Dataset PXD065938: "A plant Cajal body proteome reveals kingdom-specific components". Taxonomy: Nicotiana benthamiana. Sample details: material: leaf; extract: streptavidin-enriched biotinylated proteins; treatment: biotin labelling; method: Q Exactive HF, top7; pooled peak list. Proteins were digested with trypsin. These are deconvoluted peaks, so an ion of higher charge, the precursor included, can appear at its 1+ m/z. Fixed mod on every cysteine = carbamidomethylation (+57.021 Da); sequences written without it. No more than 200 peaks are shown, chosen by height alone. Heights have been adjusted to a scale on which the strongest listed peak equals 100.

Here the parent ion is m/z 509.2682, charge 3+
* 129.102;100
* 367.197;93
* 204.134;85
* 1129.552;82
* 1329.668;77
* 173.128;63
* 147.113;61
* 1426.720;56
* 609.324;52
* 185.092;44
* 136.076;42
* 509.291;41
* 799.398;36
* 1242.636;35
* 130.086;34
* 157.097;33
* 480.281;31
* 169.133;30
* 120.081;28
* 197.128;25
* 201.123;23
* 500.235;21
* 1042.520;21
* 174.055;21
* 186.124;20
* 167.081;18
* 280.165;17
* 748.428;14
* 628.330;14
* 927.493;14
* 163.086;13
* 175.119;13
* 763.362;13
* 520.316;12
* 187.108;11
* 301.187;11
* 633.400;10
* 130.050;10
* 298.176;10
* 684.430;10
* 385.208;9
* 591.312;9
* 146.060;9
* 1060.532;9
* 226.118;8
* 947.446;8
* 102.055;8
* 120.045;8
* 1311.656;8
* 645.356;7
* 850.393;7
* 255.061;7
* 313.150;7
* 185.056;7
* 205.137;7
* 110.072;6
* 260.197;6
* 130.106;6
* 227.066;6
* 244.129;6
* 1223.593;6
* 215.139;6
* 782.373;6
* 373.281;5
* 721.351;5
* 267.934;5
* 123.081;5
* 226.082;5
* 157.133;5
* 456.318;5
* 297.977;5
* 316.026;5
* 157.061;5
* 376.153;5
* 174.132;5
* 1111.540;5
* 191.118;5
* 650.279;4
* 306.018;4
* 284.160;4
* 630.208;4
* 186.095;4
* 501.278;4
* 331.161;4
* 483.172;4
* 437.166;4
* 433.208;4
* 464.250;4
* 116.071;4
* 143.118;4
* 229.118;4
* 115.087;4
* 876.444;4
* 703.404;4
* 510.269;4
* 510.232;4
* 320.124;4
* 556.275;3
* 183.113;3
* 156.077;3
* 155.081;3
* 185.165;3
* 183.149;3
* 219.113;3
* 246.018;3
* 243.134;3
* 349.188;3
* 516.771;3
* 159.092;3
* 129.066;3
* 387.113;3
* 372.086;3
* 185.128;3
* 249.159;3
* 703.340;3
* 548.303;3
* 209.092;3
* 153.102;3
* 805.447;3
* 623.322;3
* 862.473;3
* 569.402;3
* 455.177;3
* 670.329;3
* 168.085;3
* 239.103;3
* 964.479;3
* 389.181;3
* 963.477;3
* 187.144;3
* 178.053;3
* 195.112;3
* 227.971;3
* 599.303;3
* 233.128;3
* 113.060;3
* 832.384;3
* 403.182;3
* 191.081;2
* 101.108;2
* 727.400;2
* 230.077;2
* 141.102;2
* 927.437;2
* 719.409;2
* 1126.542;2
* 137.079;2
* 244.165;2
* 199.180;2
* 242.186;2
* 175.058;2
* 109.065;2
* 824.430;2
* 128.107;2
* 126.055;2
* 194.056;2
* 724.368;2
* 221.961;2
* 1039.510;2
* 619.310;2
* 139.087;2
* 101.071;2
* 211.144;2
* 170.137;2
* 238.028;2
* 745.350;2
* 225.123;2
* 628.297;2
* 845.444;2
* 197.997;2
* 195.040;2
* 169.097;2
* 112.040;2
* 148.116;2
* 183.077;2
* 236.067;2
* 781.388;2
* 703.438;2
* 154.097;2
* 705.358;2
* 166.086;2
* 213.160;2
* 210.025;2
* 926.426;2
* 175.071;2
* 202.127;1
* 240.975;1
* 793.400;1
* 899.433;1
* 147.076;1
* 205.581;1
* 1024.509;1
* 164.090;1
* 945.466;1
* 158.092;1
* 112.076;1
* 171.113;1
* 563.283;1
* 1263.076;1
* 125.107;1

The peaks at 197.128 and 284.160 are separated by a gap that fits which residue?
The gap is 87.032, which matches serine (S), residue mass 87.032.

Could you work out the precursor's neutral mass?
The neutral mass is 1524.783 Da, from (m/z − 1.00728) × 3.

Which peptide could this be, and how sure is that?
VPSLSDKW(+3.99)EIYGK
Estimated confidence: strong

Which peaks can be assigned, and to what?
147.113 [y_1+] | 204.134 [y_2+] | 367.197 [y_3+] | 480.281 [y_4+] | 609.324 [y_5+] | 799.398 [y_6+] | 927.493 [y_7+] | 464.250 [y_7++] | 1042.520 [y_8+] | 1129.552 [y_9+] | 1242.636 [y_10+] | 1329.668 [y_11+] | 1426.720 [y_12+] | 197.128 [b_2+] | 284.160 [b_3+] | 599.303 [b_6+] | 727.400 [b_7+] | 129.102 [y_1-H2O+] | 130.086 [y_1-NH3+] | 186.124 [y_2-H2O+] | 187.108 [y_2-NH3+] | 349.188 [y_3-H2O+] | 591.312 [y_5-H2O+] | 781.388 [y_6-H2O+] | 782.373 [y_6-NH3+] | 1024.509 [y_8-H2O+] | 1111.540 [y_9-H2O+] | 556.275 [y_9-H2O++] | 1311.656 [y_11-H2O+] | 169.133 [a_2+] | 157.097 [int PS-CO] | 167.081 [int PS-H2O] | 173.128 [int SL-CO] | 183.113 [int SL-H2O] | 185.092 [int PS] | 201.123 [int SL] | 215.139 [int EI-CO] | 225.123 [int EI-H2O] | 243.134 [int EI] | 244.129 [int DK] | 280.165 [int PSL-H2O] | 298.176 [int PSL] | 313.150 [int SDK-H2O] | 320.124 [int W(+3.99)E] | 331.161 [int SDK] | 385.208 [int PSLS] | 403.182 [int SLSD] | 433.208 [int W(+3.99)EI] | 500.235 [int PSLSD] | 628.330 [int PSLSDK] | 101.108 [imm K] | 102.055 [imm E] | 136.076 [imm Y] | 159.092 [imm W] | 130.106 [y_1-H2O+ iso1] | 137.079 [imm Y iso1] | 148.116 [y_1+ iso1] | 168.085 [int PS-H2O iso1] | 170.137 [a_2+ iso1] | 174.132 [int SL-CO iso1] | 186.095 [int PS iso1] | 202.127 [int SL iso1] | 205.137 [y_2+ iso1]

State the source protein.
Small ribosomal subunit protein uS14c (rps14, Q3C1I0, Nicotiana sylvestris), residues 34 to 46 (not unique: other genes encoding it, 1).